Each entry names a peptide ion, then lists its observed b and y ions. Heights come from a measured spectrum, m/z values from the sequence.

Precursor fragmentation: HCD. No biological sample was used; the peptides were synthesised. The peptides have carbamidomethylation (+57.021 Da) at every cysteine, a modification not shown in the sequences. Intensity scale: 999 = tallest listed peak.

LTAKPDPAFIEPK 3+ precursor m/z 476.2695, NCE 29
(147.113, 999) <y1>
(187.108, 231) <y3^2>
(215.139, 565) <b2>
(244.166, 915) <y2>
(362.205, 352) <b7^2>
(401.229, 228) <y7^2>
(486.292, 259) <y4>
(507.269, 388) <y9^2>
(606.835, 255) <y11^2>
(626.351, 507) <b6>
(633.361, 947) <y5>
(657.359, 660) <y12^2>
(723.404, 747) <b7>
(794.441, 293) <b8>
(801.451, 431) <y7>
(1013.530, 307) <y9>

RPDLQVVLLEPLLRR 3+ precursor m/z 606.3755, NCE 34
(166.114, 6) <y2^2>
(175.119, 370) <y1>
(222.656, 15) <y3^2>
(254.161, 114) <b2>
(305.669, 88) <b5^2>
(327.724, 999) <y5^2>
(331.220, 19) <y2>
(355.203, 144) <b6^2>
(369.188, 252) <b3>
(392.245, 96) <y6^2>
(404.737, 217) <b7^2>
(444.304, 43) <y3>
(448.787, 100) <y7^2>
(461.279, 114) <b8^2>
(482.272, 35) <b4>
(505.329, 78) <y8^2>
(517.821, 32) <b9^2>
(554.864, 41) <y9^2>
(557.388, 29) <y4>
(582.343, 26) <b10^2>
(604.398, 31) <y10^2>
(610.331, 199) <b5>
(654.441, 422) <y5>
(668.427, 31) <y11^2>
(709.399, 314) <b6>
(724.969, 346) <y12^2>
(782.483, 125) <y13^2>
(783.484, 107) <y6>
(808.468, 237) <b7>
(822.004, 151) <b14^2>
(831.009, 365) <y14^2>
(896.568, 73) <y7>
(921.552, 164) <b8>
(1034.636, 65) <b9>
(1108.720, 14) <y9>
(1163.678, 163) <b10>

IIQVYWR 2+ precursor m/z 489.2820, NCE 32
(175.119, 106) <y1>
(227.175, 127) <b2>
(355.234, 71) <b3>
(361.198, 94) <y2>
(524.262, 204) <y3>
(623.330, 350) <y4>
(751.389, 999) <y5>
(864.473, 168) <y6>

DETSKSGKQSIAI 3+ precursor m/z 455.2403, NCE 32
(132.102, 999) <y1>
(203.139, 554) <y2>
(245.077, 786) <b2>
(346.124, 119) <b3>
(433.157, 19) <b4>
(466.282, 80) <y9^2>
(509.798, 78) <y10^2>
(524.749, 83) <b10^2>
(531.314, 7) <y5>
(560.322, 218) <y11^2>
(561.251, 8) <b5>
(581.291, 27) <b11^2>
(616.810, 28) <b12^2>
(648.284, 22) <b6>
(705.305, 15) <b7>
(716.430, 26) <y7>
(803.462, 56) <y8>
(833.400, 26) <b8>
(931.557, 13) <y9>
(961.458, 15) <b9>

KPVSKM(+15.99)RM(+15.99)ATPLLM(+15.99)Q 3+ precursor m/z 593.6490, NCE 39
(147.076, 999) <y1>
(226.155, 229) <b2>
(294.112, 755) <y2>
(325.223, 248) <b3>
(344.197, 28) <b6^2>
(407.196, 64) <y3>
(412.255, 95) <b4>
(422.247, 17) <b7^2>
(531.283, 39) <b9^2>
(540.350, 20) <b5>
(581.807, 280) <b10^2>
(617.333, 31) <y5>
(630.334, 83) <b11^2>
(686.876, 485) <b12^2>
(687.386, 332) <b6>
(743.418, 116) <b13^2>
(1061.559, 13) <b9>
(1162.607, 36) <b10>

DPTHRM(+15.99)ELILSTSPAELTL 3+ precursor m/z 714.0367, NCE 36
(132.102, 540) <y1>
(213.087, 105) <b2>
(233.150, 999) <y2>
(314.135, 38) <b3>
(346.234, 53) <y3>
(442.190, 196) <b7^2>
(451.194, 38) <b4>
(498.732, 556) <b8^2>
(555.274, 657) <b9^2>
(607.295, 35) <b5>
(611.816, 501) <b10^2>
(643.366, 57) <y6>
(655.332, 244) <b11^2>
(705.856, 113) <b12^2>
(749.372, 221) <b13^2>
(831.446, 33) <y8>
(833.417, 218) <b15^2>
(897.938, 333) <b16^2>
(964.512, 90) <y17^2>
(1109.541, 105) <b9>
(1222.625, 77) <b10>
(1410.705, 29) <b12>

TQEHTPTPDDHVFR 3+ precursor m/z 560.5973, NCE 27
(230.114, 408) <b2>
(279.661, 536) <y4^2>
(322.187, 141) <y2>
(337.174, 840) <y5^2>
(359.156, 142) <b3>
(398.185, 147) <b7^2>
(421.256, 268) <y3>
(443.214, 999) <y7^2>
(542.265, 639) <y9^2>
(558.315, 231) <y4>
(592.788, 587) <y10^2>
(597.263, 401) <b5>
(630.268, 217) <b11^2>
(661.318, 353) <y11^2>
(673.342, 209) <y5>
(725.839, 402) <y12^2>
(795.363, 434) <b7>
(885.421, 484) <y7>
(1007.443, 338) <b9>
(1083.522, 299) <y9>

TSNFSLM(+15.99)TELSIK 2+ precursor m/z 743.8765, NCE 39
(147.113, 834) <y1>
(189.087, 362) <b2>
(260.197, 270) <y2>
(303.130, 282) <b3>
(347.229, 999) <y3>
(460.313, 580) <y4>
(589.356, 245) <y5>
(690.403, 407) <y6>
(837.439, 327) <y7>
(950.523, 143) <y8>
(1037.555, 350) <y9>
(1184.623, 50) <y10>

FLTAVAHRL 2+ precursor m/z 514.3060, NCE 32
(132.102, 58) <y1>
(261.160, 222) <b2>
(288.203, 35) <y2>
(298.187, 80) <y5^2>
(333.706, 50) <y6^2>
(362.207, 79) <b3>
(384.230, 168) <y7^2>
(425.262, 138) <y3>
(440.772, 33) <y8^2>
(448.759, 56) <b8^2>
(496.299, 450) <y4>
(595.367, 378) <y5>
(666.405, 336) <y6>
(767.452, 999) <y7>
(880.536, 53) <y8>